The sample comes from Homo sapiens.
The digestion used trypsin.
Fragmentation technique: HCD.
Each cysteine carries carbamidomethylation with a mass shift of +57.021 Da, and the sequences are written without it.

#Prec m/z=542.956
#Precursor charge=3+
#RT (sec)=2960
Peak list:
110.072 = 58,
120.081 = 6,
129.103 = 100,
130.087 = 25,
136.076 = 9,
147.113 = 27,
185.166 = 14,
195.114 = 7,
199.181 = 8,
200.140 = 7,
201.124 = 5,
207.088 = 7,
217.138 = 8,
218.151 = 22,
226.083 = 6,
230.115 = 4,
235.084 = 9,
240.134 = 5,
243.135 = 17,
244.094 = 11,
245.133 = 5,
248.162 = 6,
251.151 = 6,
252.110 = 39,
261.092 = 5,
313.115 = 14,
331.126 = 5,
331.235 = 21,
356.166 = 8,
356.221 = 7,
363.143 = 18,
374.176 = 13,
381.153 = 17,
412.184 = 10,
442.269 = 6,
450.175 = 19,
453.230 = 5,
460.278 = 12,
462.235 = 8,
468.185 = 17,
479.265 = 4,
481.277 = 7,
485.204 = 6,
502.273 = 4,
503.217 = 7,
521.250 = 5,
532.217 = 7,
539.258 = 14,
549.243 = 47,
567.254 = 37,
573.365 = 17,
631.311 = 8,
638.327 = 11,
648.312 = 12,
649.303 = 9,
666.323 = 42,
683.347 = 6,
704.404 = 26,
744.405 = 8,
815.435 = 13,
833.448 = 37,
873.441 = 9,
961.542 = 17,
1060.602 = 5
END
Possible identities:
- HNESVVKEMLELAK | near certain
Modified residues: none | Theoretical neutral mass: 1625.8447 Da | Matched intensity: 85% | Protein match: 26S proteasome non-ATPase regulatory subunit 14 (PSMD14, O00487) | Taxon: Homo sapiens | Precursor neutral mass: 1625.846 Da
Labelled peaks:
110.072	H immonium
129.103	y1-18
130.087	y1-17
147.113	y1
200.140	y2-18
201.124	y2-17
217.138	internal ML-28
218.151	y2
226.083	b4-17^2
235.084	b2-17
243.135	internal LE
244.094	internal NE
245.133	internal ML
252.110	b2
261.092	internal EM
313.115	internal NES-18
331.126	internal NES
331.235	y3
356.166	internal EML-18
356.221	internal LEL
363.143	b3-18
374.176	internal EML
381.153	b3
442.269	y4-18
450.175	b4-18
453.230	b8-18^2
460.278	y4
462.235	b8^2
468.185	b4
481.277	y8^2
502.273	internal KEML
503.217	internal EMLE
539.258	a5
549.243	b5-18
567.254	b5
573.365	y5
638.327	a6
648.312	b6-18
666.323	b6
704.404	y6
815.435	y7-18
833.448	y7
961.542	y8
1060.602	y9